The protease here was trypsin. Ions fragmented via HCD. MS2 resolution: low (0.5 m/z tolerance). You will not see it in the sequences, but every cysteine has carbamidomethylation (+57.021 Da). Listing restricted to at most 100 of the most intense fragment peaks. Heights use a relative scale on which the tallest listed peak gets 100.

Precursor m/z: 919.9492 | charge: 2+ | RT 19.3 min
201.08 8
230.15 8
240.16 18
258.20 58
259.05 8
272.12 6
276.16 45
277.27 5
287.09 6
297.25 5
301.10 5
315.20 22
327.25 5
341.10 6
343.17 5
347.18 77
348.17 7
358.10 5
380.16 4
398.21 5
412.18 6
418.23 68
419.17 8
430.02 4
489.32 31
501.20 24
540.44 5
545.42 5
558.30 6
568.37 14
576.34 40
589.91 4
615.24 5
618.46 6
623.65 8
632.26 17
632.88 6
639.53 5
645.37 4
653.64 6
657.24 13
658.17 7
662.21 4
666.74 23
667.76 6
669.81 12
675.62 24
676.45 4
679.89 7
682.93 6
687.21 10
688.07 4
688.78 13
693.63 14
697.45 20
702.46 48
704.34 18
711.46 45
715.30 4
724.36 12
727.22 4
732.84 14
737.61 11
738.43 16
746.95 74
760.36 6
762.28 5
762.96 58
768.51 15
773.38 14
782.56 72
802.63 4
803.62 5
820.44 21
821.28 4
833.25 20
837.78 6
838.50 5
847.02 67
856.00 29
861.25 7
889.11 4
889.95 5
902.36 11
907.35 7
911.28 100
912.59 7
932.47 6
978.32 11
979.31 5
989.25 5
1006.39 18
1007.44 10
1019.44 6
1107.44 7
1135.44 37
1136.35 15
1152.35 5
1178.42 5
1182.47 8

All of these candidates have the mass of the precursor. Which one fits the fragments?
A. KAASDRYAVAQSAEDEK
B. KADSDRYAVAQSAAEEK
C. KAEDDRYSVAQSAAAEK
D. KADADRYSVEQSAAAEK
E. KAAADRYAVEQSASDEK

(D)

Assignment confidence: 99%
Annotation:
ion	m/z
parent-H2O²⁺	911.28
y(3)	347.18
b(14)²⁺	746.95
b(15)²⁺	782.56
y(4)	418.23
b(16)²⁺ or y(16)-H2O²⁺	847.02
y(14)²⁺	762.96
b(13)²⁺	711.46
y(2)	276.16
y(6)	576.34
b(10)	1135.44
y(5)	489.32
y(16)²⁺	856.00
b(5)	501.20
b(3)	315.20
b(7)	820.44
y(8)	833.25
b(9)	1006.39
y(7)	704.34
b(11)²⁺	632.26
b(10) isotope	1136.35
b(10)²⁺	568.37
b(6)	657.24
y(12)²⁺	669.81
b(9) isotope	1007.44
y(11)	1182.47
y(4) isotope	419.17
b(6) isotope	658.17
b(8)	907.35
a(3)	287.09
y(6)-H2O	558.30
y(10)	1019.44
y(9)	932.47
b(3)-H2O	297.25
b(7) isotope	821.28